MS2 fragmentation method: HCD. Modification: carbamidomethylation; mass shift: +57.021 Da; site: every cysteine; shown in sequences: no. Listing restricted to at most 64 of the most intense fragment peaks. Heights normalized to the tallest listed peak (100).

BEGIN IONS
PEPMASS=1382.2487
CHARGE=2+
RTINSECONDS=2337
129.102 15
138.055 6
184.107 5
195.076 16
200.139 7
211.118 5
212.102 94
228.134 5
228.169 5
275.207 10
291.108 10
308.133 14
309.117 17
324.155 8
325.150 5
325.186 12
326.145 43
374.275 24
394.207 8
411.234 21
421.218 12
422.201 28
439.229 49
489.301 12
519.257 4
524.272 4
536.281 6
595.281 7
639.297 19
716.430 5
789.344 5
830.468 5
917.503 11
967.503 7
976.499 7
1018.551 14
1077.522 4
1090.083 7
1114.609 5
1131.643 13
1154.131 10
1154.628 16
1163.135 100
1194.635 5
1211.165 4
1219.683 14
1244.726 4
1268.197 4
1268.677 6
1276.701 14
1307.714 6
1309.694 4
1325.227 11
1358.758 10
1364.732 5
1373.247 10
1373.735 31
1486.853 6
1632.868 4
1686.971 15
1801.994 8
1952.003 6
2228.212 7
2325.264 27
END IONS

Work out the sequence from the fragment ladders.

A neutral mass of 2762.483 Da follows from the precursor at m/z 1382.2487 with charge 2+.

y series, read from the C-terminus, starting from water plus a proton (19.018):
y2 275.207: +256.189 = tentatively K + K
y3 374.275: +99.068 = V
y4 489.301: +115.026 = D
y6 716.430: +227.129 = a gap that may be A + R, or L/I + N, or Q + V (this step gives no order)
y7 830.468: +114.038 = N
y8 917.503: +87.035 = S
y9 1018.551: +101.048 = T
y10 1131.643: +113.092 = L/I
y11 1244.726: +113.083 = L/I
y12 1358.758: +114.032 = N
y13 1486.853: +128.095 = K
y15 1686.971: +200.118 = a gap that may be L/I + S, or T + V (this step gives no order)
y16 1801.994: +115.023 = D
y 2228.212: +426.218 = a gap, not read here
y 2325.264: +97.052 = P
The whole peptide (MH+) lies 438.23 above the last y ion, matching a gap, not read here

b-ion series, N-terminus onward, starting at 1.007 (a proton):
b2 212.102: +211.095 = a gap that may be N + P (this step gives no order)
b3 326.145: +114.043 = N
b4 439.229: +113.084 = L/I
b5 536.281: +97.052 = P
b 1077.522: +541.241 = a gap, not read here
b 1632.868: +555.346 = a gap, not read here

Putting the steps together: {211.095}NLP{426.218}D{200.118}KNLLTSN{227.129}DV{256.189}. This is not a full sequence. Read L as L or I.

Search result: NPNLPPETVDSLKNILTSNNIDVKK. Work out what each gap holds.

NP accounts for the 211.095 gap (calc. 211.096).
PETV accounts for the 426.218 gap (calc. 426.211).
SL accounts for the 200.118 gap (calc. 200.116).
NI accounts for the 227.129 gap (calc. 227.127).
KK accounts for the 256.189 gap (calc. 256.190).
Peptide mass: 2762.481 Da (calculated).

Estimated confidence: firm
Labelled peaks: 129.10 y1-H2O; 184.11 a2; 195.08 b2-NH3; 200.14 int(NL-CO); 212.10 b2; 228.13 int(NL); 228.17 int(VK); 275.21 y2; 308.13 b3-H2O; 309.12 b3-NH3; 324.16 int(PPE); 325.19 int(PNL); 326.15 b3; 374.28 y3; 411.23 a4; 421.22 b4-H2O; 422.20 b4-NH3; 439.23 b4; 489.30 y4; 519.26 b5-NH3; 524.27 int(PPETV); 536.28 b5; 639.30 int(PPETVD); 716.43 y6; 830.47 y7; 917.50 y8; 967.50 b18++; 1018.55 y9; 1077.52 b10; 1114.61 y20++; 1131.64 y10; 1154.13 y21-H2O++; 1154.63 y21-NH3++; 1163.14 y21++; 1211.17 y22-NH3++; 1219.68 y22++; 1244.73 y11; 1268.20 y23-NH3++; 1276.70 y23++; 1325.23 y24++; 1358.76 y12; 1373.25 precursor-H2O++; 1373.74 precursor-NH3++; 1486.85 y13; 1632.87 b15; 1686.97 y15; 1801.99 y16; 2228.21 y20; 2325.26 y21